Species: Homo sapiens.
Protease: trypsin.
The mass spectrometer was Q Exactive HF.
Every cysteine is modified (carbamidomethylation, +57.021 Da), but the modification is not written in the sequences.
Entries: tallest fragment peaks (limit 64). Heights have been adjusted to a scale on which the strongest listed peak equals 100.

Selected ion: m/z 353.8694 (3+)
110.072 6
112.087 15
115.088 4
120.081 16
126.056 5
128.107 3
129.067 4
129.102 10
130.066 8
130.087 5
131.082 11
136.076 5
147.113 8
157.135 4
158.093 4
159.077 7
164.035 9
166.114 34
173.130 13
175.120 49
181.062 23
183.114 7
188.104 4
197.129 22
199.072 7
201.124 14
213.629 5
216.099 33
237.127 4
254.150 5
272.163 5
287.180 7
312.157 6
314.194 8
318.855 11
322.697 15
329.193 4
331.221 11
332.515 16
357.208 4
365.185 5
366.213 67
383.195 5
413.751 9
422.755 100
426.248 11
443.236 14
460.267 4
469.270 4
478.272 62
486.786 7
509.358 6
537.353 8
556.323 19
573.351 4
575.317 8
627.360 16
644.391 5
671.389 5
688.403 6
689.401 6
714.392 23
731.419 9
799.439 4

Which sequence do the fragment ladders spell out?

For the precursor at m/z 353.8694 in charge state 3+, the neutral mass is 1058.586 Da.

y series, reading in from the C-terminus, initial value water plus a proton (19.018):
y1 175.120: +156.102 = R
y2 331.221: +156.101 = R
y3 460.267: +129.046 = E
y4 573.351: +113.084 = L/I
y5 644.391: +71.040 = A
y6 731.419: +87.028 = S
End of the y ladder to MH+: 328.17 = a gap of unknown composition

From these steps alone: [328.17 Da]SALERR. L is written for L/I.

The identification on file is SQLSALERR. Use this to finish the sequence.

328.17 Da is SQL, whose residues add up to 328.175.
Its calculated mass is 1058.583 Da, and the precursor gives 1058.586.

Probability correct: 99%
Fragment assignments:
112.09	imm(R-NH3)
131.08	int(SA-CO)
158.09	y1-NH3
159.08	int(SA)
166.11	y2++
173.13	int(LS-CO)
175.12	y1
183.11	int(LS-H2O)
188.10	a2
199.07	b2-NH3
201.12	int(LS)
216.10	b2
254.15	int(LSA-H2O)
272.16	int(LSA)
287.18	y4++
312.16	b3-NH3
314.19	y2-NH3
322.70	y5++
331.22	y2
357.21	y6-H2O++
366.21	y6++
413.75	y7-H2O++
422.76	y7++
460.27	y3
478.27	y8-NH3++
486.79	y8++
556.32	y4-NH3
573.35	y4
627.36	y5-NH3
644.39	y5
714.39	y6-NH3
731.42	y6